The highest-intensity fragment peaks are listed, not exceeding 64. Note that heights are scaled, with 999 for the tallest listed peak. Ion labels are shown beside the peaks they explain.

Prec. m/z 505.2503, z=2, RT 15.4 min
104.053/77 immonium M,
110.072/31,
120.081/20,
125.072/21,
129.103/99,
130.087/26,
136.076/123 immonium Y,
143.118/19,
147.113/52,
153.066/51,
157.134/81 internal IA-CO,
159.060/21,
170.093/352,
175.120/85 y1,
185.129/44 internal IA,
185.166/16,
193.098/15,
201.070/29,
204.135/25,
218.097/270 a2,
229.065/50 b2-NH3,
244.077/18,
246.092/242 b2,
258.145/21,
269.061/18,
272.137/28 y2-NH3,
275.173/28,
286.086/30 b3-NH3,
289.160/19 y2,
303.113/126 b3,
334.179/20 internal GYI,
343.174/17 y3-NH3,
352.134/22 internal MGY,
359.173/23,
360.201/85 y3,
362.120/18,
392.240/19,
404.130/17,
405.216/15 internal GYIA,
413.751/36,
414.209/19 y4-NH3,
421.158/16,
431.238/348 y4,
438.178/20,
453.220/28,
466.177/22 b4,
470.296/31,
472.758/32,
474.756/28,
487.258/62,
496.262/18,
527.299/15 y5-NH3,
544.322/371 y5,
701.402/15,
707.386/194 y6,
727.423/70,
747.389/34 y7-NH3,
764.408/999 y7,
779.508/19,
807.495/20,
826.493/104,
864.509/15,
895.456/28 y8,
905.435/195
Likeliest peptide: NMGYIAANR
Assignment confidence: 99%
Not ruled out: none found
Formula: C42H68N14O13S | Monoisotopic mass: 1008.4811 Da | Intensity explained: 67% | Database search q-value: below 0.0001 | Source protein: Elongation factor 4 (lepA, Q72E76) | Precursor neutral mass: 1008.486 Da | Stretches of unproven order: none

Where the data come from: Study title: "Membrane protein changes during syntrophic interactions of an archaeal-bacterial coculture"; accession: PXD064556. Species in the dataset: Nitratidesulfovibrio vulgaris str. Hildenborough and Methanococcus maripaludis S2. Proteins were digested with trypsin. Spectra were recorded on Orbitrap Exploris 480 using HCD fragmentation.